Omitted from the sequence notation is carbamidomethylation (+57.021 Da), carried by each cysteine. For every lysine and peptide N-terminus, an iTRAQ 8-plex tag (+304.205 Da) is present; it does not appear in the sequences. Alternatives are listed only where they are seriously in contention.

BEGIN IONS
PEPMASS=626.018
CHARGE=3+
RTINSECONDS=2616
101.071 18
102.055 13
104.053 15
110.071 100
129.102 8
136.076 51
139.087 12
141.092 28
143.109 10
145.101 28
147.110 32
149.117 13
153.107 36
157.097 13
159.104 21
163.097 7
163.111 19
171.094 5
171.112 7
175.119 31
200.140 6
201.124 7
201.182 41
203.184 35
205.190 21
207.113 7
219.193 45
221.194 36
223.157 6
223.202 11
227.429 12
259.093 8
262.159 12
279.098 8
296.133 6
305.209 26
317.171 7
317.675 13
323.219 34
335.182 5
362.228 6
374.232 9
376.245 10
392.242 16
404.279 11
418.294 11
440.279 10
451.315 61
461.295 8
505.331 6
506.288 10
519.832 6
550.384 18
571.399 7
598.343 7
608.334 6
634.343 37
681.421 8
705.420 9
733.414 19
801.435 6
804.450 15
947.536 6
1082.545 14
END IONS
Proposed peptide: SNQVAYDLMVK
Chance of being right: 99%
Other candidates: none found
Mods: only the fixed ones
Elemental formula: C69[13C]14H138N20[15N]2O24S
Calculated mass: 1875.0385 Da
Intensity explained: 28%
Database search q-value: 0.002
Measured neutral mass: 1875.032 Da
Peak annotations: {"immonium Q": 101.071, "immonium M": 104.053, "immonium Y": 136.076, "whole tag": 305.209, "b1": 392.242, "y1": 451.315, "b2": 506.288, "y2": 550.384, "b3": 634.343, "y3": 681.421, "a4": 705.420, "b4": 733.414, "b5": 804.450, "b7": 1082.545}

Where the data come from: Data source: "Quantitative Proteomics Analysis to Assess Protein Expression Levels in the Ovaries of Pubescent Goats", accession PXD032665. The sample was prepared from Capra hircus. Sample details: strain: Anhui white goat; material: ovary; itraq mix: prepubertal and pubertal ovaries. The sample was digested using trypsin. Acquired on Q Exactive HF.